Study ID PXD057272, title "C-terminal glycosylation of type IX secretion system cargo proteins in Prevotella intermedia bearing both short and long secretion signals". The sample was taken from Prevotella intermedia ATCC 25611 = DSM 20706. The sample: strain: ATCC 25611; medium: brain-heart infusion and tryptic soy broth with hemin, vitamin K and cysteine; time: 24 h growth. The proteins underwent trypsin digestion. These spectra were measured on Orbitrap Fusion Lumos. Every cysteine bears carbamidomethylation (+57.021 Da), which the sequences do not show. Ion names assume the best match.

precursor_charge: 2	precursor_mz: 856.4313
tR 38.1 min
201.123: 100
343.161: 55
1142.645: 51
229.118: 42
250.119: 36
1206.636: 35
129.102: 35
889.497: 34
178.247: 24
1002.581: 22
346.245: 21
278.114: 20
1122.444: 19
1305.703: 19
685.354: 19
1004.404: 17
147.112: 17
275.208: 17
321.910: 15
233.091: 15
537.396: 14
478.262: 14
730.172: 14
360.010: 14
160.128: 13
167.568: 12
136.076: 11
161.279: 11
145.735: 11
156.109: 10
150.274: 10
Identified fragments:
mz,ion
129.102,y1-H2O
136.076,immonium Y
147.112,y1
201.123,a2
229.118,b2
250.119,int NY-CO
275.208,y2
278.114,int NY
343.161,b3
346.245,y3
685.354,y12 2+
889.497,y8
1002.581,y9
1142.645,y11-CH4SO
1206.636,y11
1305.703,y12-CH4SO
Call: DINYGM[Oxidation]LTDEVVAKK
P(correct): 0.99
Also possible: none
Mods: oxidation on M6
Chemical formula: C74H122N18O26S
Mass error: -1.0 ppm
Bonds covered: 8 of 14
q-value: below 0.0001
Measured neutral mass: 1710.848 Da
Order not fixed by the main ion series: D1-I2, G5-M6, T8-V12